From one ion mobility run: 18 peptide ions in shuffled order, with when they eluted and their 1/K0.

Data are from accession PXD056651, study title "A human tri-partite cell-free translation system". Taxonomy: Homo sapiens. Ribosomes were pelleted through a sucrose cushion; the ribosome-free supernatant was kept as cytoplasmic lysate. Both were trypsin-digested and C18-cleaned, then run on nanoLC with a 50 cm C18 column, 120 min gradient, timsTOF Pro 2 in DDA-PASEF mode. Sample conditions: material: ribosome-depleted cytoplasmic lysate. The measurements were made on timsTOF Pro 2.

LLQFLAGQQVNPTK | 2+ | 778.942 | 75.3 min | 1.026
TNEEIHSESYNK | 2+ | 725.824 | 12.9 min | 0.927
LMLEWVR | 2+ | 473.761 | 76.9 min | 0.810
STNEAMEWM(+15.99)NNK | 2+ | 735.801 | 34.0 min | 0.948
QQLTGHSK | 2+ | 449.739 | 6.2 min | 0.770
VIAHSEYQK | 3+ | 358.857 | 10.2 min | 0.722
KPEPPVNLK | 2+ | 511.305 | 26.6 min | 0.905
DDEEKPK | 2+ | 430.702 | 1.9 min | 0.743
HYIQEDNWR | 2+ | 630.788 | 28.2 min | 0.919
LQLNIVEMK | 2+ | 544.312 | 72.5 min | 0.899
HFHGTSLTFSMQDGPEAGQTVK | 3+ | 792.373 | 55.5 min | 0.928
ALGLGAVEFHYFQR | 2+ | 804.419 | 80.5 min | 1.126
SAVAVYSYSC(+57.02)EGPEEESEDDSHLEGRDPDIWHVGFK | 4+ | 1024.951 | 75.5 min | 1.012
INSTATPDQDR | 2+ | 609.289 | 13.6 min | 0.876
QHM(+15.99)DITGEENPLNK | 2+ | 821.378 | 32.3 min | 1.029
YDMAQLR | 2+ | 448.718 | 38.5 min | 0.809
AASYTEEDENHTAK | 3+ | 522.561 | 10.8 min | 0.778
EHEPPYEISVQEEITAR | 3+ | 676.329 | 63.6 min | 0.850